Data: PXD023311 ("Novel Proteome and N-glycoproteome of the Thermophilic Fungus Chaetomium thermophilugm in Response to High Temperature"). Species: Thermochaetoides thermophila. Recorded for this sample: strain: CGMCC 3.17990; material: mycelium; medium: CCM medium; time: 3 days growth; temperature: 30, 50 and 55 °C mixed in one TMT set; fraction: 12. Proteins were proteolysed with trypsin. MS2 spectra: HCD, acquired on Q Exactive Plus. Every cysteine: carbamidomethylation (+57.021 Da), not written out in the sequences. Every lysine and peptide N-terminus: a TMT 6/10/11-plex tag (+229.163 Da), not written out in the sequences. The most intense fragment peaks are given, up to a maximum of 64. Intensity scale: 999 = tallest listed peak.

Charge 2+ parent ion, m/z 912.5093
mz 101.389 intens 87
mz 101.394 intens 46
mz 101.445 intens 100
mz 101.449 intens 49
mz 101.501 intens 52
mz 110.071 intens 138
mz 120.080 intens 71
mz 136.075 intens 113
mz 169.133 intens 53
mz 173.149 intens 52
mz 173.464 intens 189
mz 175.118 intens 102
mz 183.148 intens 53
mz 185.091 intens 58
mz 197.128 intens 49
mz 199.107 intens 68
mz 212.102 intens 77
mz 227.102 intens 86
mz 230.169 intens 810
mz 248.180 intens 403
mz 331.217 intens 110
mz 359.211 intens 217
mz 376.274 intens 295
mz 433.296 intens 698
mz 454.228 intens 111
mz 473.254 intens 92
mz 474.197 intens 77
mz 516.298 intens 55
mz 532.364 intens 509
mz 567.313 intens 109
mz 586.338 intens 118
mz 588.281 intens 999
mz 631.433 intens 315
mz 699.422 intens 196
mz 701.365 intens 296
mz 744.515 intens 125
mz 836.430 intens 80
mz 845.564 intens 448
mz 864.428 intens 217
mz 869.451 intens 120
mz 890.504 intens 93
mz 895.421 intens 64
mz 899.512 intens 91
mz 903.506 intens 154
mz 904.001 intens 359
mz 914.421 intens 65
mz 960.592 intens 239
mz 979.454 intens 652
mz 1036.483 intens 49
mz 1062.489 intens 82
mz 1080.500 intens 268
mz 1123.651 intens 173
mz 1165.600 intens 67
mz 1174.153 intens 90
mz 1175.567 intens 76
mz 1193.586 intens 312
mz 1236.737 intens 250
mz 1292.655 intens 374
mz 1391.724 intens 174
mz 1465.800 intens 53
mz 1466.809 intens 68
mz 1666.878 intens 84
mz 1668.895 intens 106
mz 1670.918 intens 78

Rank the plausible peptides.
{"ENDLYDTLVVGK": 0.99}

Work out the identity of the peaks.
136.075 is imm(Y); 230.169 is cleaved tag; 331.217 is a1; 359.211 is b1; 376.274 is y1; 433.296 is y2; 473.254 is b2; 532.364 is y3; 588.281 is b3; 631.433 is y4; 701.365 is b4; 744.515 is y5; 836.430 is a5; 845.564 is y6; 864.428 is b5; 903.506 is precursor-H2O++; 904.001 is precursor-NH3++; 960.592 is y7; 979.454 is b6; 1062.489 is b7-H2O; 1080.500 is b7; 1123.651 is y8; 1175.567 is b8-H2O; 1193.586 is b8; 1236.737 is y9; 1292.655 is b9; 1391.724 is b10; 1465.800 is y11; 1466.809 is y11 M+1

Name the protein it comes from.
Clathrin heavy chain (CTHT_0072960, G0SHQ1, Chaetomium thermophilum), residues 904 to 915.

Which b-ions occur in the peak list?
b1, b2, b3, b4, b5, b6, b7, b8, b9 and b10.

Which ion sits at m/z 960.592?
The peak at m/z 960.592 is assigned to y7, which represents the last 7 residues (DTLVVGK), charge 1+.